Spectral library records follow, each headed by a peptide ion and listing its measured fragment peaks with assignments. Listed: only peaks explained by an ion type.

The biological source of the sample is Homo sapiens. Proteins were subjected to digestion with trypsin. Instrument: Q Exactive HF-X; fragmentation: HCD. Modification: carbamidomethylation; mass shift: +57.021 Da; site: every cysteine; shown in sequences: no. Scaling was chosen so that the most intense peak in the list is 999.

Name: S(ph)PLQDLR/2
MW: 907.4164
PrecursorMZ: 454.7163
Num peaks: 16
211.14 30 PL internal
244.09 18 QD internal
271.18 25 y2-NH3+
280.17 999 b3-H3PO4+
288.20 783 y2+
357.18 22 LQD internal
371.22 94 y6++
378.14 20 b3+
403.23 101 y3+
408.23 16 b4-H3PO4+
513.28 51 y4-H2O+
514.26 75 y4-NH3+
523.25 93 b5-H3PO4+
531.29 715 y4+
644.37 193 y5+
741.43 73 y6+
Chance of being right: 0.99

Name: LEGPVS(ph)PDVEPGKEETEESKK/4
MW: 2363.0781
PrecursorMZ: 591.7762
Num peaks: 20
215.14 320 a2+
243.13 209 b2+
283.18 99 PGK internal
421.22 113 y11+++
491.28 84 y4+
541.26 60 PGKEE internal
554.28 59 y9++
582.79 85 y10++
620.33 60 y5+
622.31 83 y11-H2O++
631.32 999 y11++
686.84 178 y12-H2O++
721.37 88 y6+
745.37 149 y13++
777.38 119 b8-H3PO4+
850.41 115 y7+
875.35 75 b8+
935.46 102 y17-H3PO4++
979.46 185 y8+
1261.63 82 y11+
Chance of being right: 0.99

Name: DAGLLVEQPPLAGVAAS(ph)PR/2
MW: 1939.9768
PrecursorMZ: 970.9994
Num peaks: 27
242.15 88 AGL internal
244.09 389 b3+
272.17 422 y2+
329.18 166 a4+
339.17 64 b4-H2O+
355.23 68 AGLL internal
357.18 647 b4+
442.27 98 a5+
470.26 414 b5+
483.27 60 y5-H3PO4+
509.30 73 y11-H3PO4++
558.29 120 y11++
569.33 171 b6+
639.36 71 y7-H3PO4+
698.38 110 b7+
737.33 74 y7+
826.43 61 b8+
920.54 110 y10-H3PO4+
1017.59 999 y11-H3PO4+
1115.56 755 y11+
1145.64 108 y12-H3PO4+
1226.60 110 y12-NH3+
1274.69 237 y13-H3PO4+
1354.66 130 y13-H2O+
1372.66 88 y13+
1373.75 225 y14-H3PO4+
1471.72 127 y14+
Chance of being right: 0.99